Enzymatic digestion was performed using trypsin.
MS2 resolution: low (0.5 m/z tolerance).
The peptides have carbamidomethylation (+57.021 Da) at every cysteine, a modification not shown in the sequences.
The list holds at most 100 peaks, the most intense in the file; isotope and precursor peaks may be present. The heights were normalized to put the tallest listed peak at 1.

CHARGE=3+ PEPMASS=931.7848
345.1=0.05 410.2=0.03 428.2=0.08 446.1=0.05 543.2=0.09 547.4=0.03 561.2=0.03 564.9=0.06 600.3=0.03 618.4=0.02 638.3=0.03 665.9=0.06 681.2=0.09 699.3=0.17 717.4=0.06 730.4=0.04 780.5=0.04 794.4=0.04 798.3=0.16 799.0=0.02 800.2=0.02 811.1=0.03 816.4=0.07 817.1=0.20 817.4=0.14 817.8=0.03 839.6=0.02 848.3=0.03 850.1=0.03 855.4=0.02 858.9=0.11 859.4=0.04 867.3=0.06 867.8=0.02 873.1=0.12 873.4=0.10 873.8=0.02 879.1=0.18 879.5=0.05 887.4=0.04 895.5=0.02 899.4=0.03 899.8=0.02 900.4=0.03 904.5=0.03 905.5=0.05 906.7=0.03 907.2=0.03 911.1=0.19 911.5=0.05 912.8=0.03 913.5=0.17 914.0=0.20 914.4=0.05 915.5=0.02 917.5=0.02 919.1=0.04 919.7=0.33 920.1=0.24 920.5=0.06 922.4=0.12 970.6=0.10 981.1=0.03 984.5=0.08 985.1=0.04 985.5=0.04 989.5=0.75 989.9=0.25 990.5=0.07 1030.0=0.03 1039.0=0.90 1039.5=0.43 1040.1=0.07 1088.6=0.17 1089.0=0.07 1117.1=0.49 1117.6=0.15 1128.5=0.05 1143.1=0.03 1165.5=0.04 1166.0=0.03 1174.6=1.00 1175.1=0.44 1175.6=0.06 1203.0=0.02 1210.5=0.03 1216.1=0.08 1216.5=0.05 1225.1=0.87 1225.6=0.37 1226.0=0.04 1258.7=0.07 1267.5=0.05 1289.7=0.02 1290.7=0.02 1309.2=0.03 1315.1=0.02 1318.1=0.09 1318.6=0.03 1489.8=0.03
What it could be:
- GTGETN(deam)GVVNFEQESDSAPVKVTGEIK (prob. 98%)
Elemental formula: C118H189N31O47
Calculated monoisotopic mass: 2792.3352 Da
Explained intensity: 54%
Bonds covered: 17 of 26
Neutral mass: 2792.333 Da
Order not shown by the fragments: G1-T2, T5-N6, N10-F11, S15-D16, S17-A18, V20-V22, T23-G24, I26-K27
Annotated peaks: 345.1 is b4; 428.2 is b5-H2O or y4-H2O; 543.2 is b6-H2O; 547.4 is y5; 561.2 is b6; 600.3 is b7-H2O; 665.9 is y13++; 699.3 is b8-H2O; 717.4 is b8; 730.4 is y14++; 794.4 is y15++; 798.3 is b9-H2O; 816.4 is b9; 817.1 is y23+++; 858.9 is y16++; 873.4 is y8; 879.1 is y25+++; 913.5 is b10-NH3; 970.6 is y9; 989.5 is y18++; 1039.0 is y19++; 1088.6 is y20++; 1117.1 is y21++; 1128.5 is y11; 1174.6 is y22++ or b23++; 1203.0 is b24++; 1225.1 is y23++; 1267.5 is b25++; 1289.7 is y24++; 1318.1 is y25++